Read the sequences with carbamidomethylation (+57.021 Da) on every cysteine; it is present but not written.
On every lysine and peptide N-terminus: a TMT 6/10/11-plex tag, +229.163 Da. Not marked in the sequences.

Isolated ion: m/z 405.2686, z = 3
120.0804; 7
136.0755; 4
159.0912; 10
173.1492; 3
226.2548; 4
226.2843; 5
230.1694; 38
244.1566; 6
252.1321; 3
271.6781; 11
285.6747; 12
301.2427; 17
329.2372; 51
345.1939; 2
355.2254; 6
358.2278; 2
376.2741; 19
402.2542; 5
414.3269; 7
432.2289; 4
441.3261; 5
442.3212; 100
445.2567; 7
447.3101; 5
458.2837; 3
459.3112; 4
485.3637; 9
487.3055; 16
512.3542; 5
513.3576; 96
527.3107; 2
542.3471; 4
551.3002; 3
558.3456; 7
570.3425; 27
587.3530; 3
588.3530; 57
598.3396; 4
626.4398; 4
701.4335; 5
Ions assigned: 376.2741 = y_1, 588.3530 = y_3, 701.4335 = y_4, 329.2372 = b_1, 442.3212 = b_2, 513.3576 = b_3, 626.4398 = b_4, 570.3425 = y_3-H2O, 285.6747 = y_3-H2O^2, 301.2427 = a_1, 414.3269 = a_2, 485.3637 = a_3, 230.1694 = whole tag
Candidate peptides:
1) VLALDPK (85%)
2) VLAIDPK (5%)
PTMs: only the fixed ones
Formula: C51[13C]8H102N10[15N]2O14
Calculated monoisotopic mass: 1212.7848 Da
Matched intensity: 76%
Backbone bonds with an ion: 5 of 6
Order not fixed by the main ion series: D5-P6

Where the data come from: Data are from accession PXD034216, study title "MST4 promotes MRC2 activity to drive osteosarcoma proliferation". Species sampled: Homo sapiens. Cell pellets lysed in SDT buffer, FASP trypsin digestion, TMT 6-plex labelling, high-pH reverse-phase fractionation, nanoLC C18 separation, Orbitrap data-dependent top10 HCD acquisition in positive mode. Proteins were cut into peptides with trypsin. Acquisition: HCD on Orbitrap Fusion.